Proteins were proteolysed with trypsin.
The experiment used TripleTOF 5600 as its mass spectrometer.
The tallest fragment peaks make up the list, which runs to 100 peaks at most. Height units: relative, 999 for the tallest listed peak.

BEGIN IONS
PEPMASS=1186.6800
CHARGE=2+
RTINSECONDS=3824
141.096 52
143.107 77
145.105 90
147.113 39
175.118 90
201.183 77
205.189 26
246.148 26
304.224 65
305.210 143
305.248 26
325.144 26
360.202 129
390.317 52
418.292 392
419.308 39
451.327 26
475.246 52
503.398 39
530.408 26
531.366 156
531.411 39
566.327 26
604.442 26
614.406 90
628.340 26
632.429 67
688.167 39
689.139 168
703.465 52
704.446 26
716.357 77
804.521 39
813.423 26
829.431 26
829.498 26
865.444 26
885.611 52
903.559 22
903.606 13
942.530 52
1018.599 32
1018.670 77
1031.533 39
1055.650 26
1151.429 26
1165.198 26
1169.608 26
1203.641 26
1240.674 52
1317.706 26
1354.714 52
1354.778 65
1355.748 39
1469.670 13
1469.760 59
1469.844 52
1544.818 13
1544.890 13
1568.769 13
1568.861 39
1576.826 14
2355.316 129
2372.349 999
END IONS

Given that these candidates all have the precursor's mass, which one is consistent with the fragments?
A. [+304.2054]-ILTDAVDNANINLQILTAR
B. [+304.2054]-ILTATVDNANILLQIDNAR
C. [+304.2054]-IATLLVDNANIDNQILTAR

The peptide is [+304.2054]-ILTATVDNANILLQIDNAR (B). b and y ions with a match: 3 for A, 12 for B and 4 for C.

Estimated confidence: 0.99
What each peak is: 175.12 -> y1, 305.21 -> intact tag, 360.20 -> y3, 418.29 -> b1, 604.44 -> a3, 614.41 -> b3-H2O, 632.43 -> b3, 703.47 -> b4, 716.36 -> y6, 804.52 -> b5, 903.56 -> b6, 942.53 -> y8, 1018.60 -> b7, 1240.67 -> y11, 1317.71 -> b10, 1354.71 -> y12, 1469.76 -> y13, 1568.86 -> y14